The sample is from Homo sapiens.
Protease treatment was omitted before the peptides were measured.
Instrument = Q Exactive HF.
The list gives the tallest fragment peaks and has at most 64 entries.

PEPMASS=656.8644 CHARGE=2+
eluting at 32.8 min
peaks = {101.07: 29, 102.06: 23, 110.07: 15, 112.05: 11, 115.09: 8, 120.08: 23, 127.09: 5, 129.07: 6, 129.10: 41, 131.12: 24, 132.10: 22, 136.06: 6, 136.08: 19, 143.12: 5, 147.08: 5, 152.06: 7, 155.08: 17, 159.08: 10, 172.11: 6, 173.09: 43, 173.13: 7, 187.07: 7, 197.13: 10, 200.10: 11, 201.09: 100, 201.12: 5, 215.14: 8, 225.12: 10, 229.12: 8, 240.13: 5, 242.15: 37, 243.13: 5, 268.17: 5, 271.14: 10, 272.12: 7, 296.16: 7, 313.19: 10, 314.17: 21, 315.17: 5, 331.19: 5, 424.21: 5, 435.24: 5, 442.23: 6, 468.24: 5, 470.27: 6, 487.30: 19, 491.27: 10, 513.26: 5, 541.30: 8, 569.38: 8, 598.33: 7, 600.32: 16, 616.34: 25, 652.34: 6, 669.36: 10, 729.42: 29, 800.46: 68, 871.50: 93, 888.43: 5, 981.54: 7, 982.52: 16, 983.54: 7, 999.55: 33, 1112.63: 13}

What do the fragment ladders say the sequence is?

The precursor ion at m/z 656.8644 carries charge 2+, so its neutral mass is 1311.714 Da.

y ions: C-terminus first, starting mass water plus a proton (19.018):
y1 132.10: +113.08 = L/I
y3 331.19: +199.09 = a mass that would fit A + Q
y4 487.30: +156.11 = R
y5 616.34: +129.04 = E
y6 729.42: +113.08 = L/I
y7 800.46: +71.04 = A
y8 871.50: +71.04 = A
y9 999.55: +128.05 = Q
y10 1112.63: +113.08 = L/I
Step from the last y ion to MH+: 200.09 = a mass that would fit A + E

The b ions, taken from the N-terminus, build up from a proton (1.007):
b2 201.09: +200.08 = a mass that would fit A + E
b3 314.17: +113.08 = L/I
b4 442.23: +128.06 = Q
b5 513.26: +71.03 = A
b? 982.52: +469.26 = residues not identified by this step
From the final b ion to the whole peptide (MH+ minus water): 312.19 = a gap consistent with R + R

Together the steps give {200.08}LQAALER{199.09}L, with each open stretch written as its mass. I and L are not distinguished.

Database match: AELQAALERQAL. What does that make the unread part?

AE accounts for the 200.08 gap (calc. 200.080).
QA accounts for the 199.09 gap (calc. 199.096).
Whole peptide: calculated 1311.715 Da, measured 1311.714.

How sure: very high, 99%
Ion assignments: 101.07 is Imm-Q; 102.06 is Imm-E; 132.10 is y(1); 172.11 is internal QA-CO; 173.09 is a(2); 200.10 is internal QA; 201.09 is b(2); 215.14 is internal EL-CO; 225.12 is internal EL-H2O; 242.15 is internal LQ; 243.13 is internal EL; 271.14 is internal QAA; 296.16 is b(3)-H2O; 313.19 is y(3)-H2O; 314.17 is b(3); 331.19 is y(3); 424.21 is b(4)-H2O; 442.23 is b(4); 470.27 is y(4)-NH3; 487.30 is y(4); 491.27 is y(9)-H2O(2+); 513.26 is b(5); 598.33 is y(5)-H2O; 616.34 is y(5); 729.42 is y(6); 800.46 is y(7); 871.50 is y(8); 981.54 is y(9)-H2O; 982.52 is b(9); 999.55 is y(9); 1112.63 is y(10)